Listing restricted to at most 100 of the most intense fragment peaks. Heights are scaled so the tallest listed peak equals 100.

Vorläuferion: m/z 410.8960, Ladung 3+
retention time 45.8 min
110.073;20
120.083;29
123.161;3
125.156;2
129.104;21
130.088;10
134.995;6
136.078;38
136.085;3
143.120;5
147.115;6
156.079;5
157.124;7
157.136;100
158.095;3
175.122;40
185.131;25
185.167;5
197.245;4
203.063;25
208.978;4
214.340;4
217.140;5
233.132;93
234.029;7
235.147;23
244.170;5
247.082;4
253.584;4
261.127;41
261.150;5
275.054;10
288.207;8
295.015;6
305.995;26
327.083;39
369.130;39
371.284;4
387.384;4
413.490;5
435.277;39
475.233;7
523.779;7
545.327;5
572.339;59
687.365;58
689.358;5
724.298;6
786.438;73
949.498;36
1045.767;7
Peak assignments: H immonium 110.073; F immonium 120.083; Y immonium 136.078; a2 157.136; y1-NH3 158.095; y1 175.122; b2 185.131; internal PY-CO 233.132; internal PY 261.127; y2 288.207; y3 435.277; y8 2+ 523.779; y4 572.339; y5 687.365; y6 786.438; y7 949.498
Candidate: ALPYVDHFLR - confident, 99%
Modifications: none; Chemical formula: C59H87N15O14; Monoisotopic mass: 1229.6557 Da; Share of listed intensity explained: 67%; Bonds covered: 8 of 9; Source protein: Large ribosomal subunit protein uL29m (MRPL47, Q9HD33); Organism: Homo sapiens; Precursor neutral mass: 1229.666 Da; Order taken from the database: A1-L2

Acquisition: The sample comes from Homo sapiens. Spectra were acquired by HCD fragmentation.